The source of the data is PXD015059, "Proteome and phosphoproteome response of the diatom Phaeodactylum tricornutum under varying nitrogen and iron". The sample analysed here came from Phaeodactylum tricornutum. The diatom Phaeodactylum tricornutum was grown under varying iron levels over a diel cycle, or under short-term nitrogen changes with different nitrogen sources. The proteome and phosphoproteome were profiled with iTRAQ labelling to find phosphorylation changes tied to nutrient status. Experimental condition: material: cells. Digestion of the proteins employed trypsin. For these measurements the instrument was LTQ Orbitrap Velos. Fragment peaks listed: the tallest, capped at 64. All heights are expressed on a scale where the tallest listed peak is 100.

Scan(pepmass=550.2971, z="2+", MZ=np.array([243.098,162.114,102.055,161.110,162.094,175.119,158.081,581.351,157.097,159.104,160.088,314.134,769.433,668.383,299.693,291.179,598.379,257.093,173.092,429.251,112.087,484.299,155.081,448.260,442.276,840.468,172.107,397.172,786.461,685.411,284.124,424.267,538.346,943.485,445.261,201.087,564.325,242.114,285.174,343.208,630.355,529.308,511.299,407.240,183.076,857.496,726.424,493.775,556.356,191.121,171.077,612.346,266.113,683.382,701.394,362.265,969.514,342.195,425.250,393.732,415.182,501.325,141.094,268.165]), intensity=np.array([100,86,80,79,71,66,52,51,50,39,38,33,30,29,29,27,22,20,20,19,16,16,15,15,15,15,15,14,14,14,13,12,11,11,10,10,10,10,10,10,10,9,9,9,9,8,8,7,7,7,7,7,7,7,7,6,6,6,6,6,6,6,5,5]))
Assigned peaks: y1 = 175.119 | y4 = 501.325 | y5 = 598.379 | y5++ = 299.693 | y6 = 685.411 | y6++ = 343.208 | y7 = 786.461 | y7++ = 393.732 | y8 = 857.496 | y8++ = 429.251 | y9++ = 493.775 | b2 = 243.098 | b3 = 314.134 | b4 = 415.182 | y4-NH3 = 484.299 | y5-NH3 = 581.351 | y5-NH3++ = 291.179 | y6-NH3 = 668.383 | y7-NH3 = 769.433 | y8-NH3 = 840.468 | y9-NH3 = 969.514 | b4-H2O = 397.172 | internal-SPG = 242.114 | internal-PGL = 268.165 | internal-PGLR = 424.267 | imm. E = 102.055 | imm. R-NH3 = 112.087
Interpretation: (ac)-AEATSPGLRR - very strong, 99%
Calculated mass: 1098.5782 Da
Bonds covered: 7 of 9
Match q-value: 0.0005
Organism: Phaeodactylum tricornutum
Order not shown by the fragments: G7-R9